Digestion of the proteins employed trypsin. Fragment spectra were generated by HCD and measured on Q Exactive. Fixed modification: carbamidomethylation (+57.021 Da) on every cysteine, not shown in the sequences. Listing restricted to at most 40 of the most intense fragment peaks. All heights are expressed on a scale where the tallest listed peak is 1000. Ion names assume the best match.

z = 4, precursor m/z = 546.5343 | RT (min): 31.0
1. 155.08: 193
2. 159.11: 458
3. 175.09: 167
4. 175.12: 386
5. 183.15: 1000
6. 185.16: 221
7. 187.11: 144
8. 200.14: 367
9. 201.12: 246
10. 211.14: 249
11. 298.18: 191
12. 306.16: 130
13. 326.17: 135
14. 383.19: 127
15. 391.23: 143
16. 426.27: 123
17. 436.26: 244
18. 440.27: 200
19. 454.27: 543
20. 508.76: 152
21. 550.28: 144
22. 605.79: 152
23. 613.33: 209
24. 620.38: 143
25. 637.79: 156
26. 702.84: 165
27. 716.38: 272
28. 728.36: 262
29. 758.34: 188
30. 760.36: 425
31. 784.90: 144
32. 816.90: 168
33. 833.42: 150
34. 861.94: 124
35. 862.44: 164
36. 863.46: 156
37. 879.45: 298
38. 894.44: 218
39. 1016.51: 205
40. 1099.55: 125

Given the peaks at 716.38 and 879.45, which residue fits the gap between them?
The separation is 163.07, consistent with tyrosine (Y) at residue mass 163.06.

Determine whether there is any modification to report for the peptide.
Yes, it has oxidation on M11.

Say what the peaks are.
183.15 (a2), 454.27 (b5), 159.11 (int SV-CO), 760.36 (y11++), 175.12 (y1), 879.45 (y6), 716.38 (y5), 728.36 (y11-CH4SO++), 211.14 (b2), 201.12 (int IS), 436.26 (b5-H2O), 1016.51 (y7), 440.27 (y3), 155.08 (int GP), 298.18 (b3), 816.90 (y12++), 702.84 (y10++), 637.79 (y9-NH3++), 508.76 (y7++), 187.11 (int SV), 784.90 (y12-CH4SO++), 326.17 (int PLD), 383.19 (int GPLD), 1099.55 (y8-CH4SO), 426.27 (a5)

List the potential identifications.
1) PISVGPLDLQM[Oxidation]HYFEHKR, probability 0.99

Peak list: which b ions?
b2, b3 and b5.

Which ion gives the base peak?
It is a2 at m/z 183.15: the first 2 residues (PI), charge 1+, minus CO.

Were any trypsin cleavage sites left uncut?
The missed-cleavage count is 1, with no cut after K17.

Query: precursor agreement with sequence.
The error is +4.0 ppm relative to the theoretical m/z of 546.5321.